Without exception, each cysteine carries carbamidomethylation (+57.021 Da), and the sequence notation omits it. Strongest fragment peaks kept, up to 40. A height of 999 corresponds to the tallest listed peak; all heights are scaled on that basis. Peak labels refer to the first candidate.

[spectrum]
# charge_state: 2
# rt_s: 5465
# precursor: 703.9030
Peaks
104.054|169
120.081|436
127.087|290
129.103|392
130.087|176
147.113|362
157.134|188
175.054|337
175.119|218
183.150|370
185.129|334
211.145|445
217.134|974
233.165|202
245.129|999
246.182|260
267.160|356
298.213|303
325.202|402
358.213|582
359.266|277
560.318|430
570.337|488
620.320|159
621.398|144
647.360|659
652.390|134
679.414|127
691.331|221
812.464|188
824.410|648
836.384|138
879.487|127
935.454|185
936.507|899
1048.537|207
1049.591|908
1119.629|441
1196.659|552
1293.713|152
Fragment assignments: y1 +K = 147.11 | y2 +V = 246.18 | y3 +L = 359.27 | y5 +YV = 621.40 | y7 +EE = 879.49 | y8 +G = 936.51 | y9 +L = 1049.59 | y10 +F = 1196.66 | y11 +P = 1293.71 | y11++ = 647.36 | b2 +IP = 211.15 | b3 +F = 358.21 | b9 = 1048.54 | y1-H2O = 129.10 | y1-NH3 = 130.09 | a2 = 183.15 | PF-CO internal = 217.13 | PF internal = 245.13 | imm F = 120.08
Likeliest peptide: IPFLGEEYVLVK
Conf.: low
Alternative assignments: LPFLGEEYVLVK - low
These differ only by I and L, which have the same mass.
Observed mass: 1405.791 Da

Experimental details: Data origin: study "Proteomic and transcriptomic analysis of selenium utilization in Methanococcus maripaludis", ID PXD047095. The sample was taken from Methanococcus maripaludis. Cell pellets lysed in urea/thiourea, reduced with DTT, alkylated with iodoacetamide, trypsin digested, ZipTip C18 desalted; nanoLC on Acclaim PepMap C18 with label-free DDA on a Q Exactive HF via NanoMate. Conditions of this sample: strain: JJ (DSM 2067); genome: CP026606; material: cells; medium: McSe medium. Enzymatic digestion was performed using trypsin. Fragmentation was done with HCD.